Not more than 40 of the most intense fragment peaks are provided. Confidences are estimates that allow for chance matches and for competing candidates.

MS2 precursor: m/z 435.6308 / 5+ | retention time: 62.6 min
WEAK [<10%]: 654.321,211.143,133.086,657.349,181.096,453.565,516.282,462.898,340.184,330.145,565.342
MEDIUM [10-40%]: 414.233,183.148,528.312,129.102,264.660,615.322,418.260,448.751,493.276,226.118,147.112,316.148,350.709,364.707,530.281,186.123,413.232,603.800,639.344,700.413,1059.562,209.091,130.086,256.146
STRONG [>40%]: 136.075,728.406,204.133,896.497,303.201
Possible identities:
1. YPRPTLPAYM(+15.99)TPIEPQVGK, near certain
Modifications: oxidation on M10
Formula: C100H156N24O28S
Calculated mass: 2173.1242 Da
Mass error: -3.0 ppm
Bond coverage: 12 of 18
Protein match: Ammonia-monooxygenase subunit A (amoA, F4N9Y5)
Position in protein: 156-174
Observed mass: 2173.118 Da
Order not shown by the fragments: Y1-T5, P12-I13, P15-Q16
What each peak is: {"129.10": "y1-H2O+", "130.09": "y1-NH3+", "136.08": "immonium Y", "147.11": "y1+", "183.15": "internal LP-CO", "186.12": "y2-H2O+", "204.13": "y2+", "211.14": "internal LP", "226.12": "internal PQ", "256.15": "y5-NH3++", "264.66": "y5++", "303.20": "y3+", "340.18": "internal PIE", "364.71": "b6++", "413.23": "b7++", "414.23": "y4-NH3+", "448.75": "b8++", "528.31": "y5+", "530.28": "b9++", "565.34": "internal PRPTL", "603.80": "b10++", "615.32": "b5+", "639.34": "y6-H2O+", "654.32": "b11++", "657.35": "y6+", "700.41": "a6+", "728.41": "b6+", "896.50": "b8+", "1059.56": "b9+"}

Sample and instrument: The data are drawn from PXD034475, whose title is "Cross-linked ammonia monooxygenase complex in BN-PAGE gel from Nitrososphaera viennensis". Species sampled: Nitrososphaera viennensis EN76. Sample details: strain: EN76; material: membrane protein complex (ammonia monooxygenase band); treatment: DSSO cross-linking; medium: freshwater medium with ammonium chloride and pyruvate, continuous culture; extract: DDM membrane extract, BN-PAGE band 7. The enzyme used for digestion was trypsin. Spectra were acquired by HCD fragmentation; the instrument was Q Exactive HF.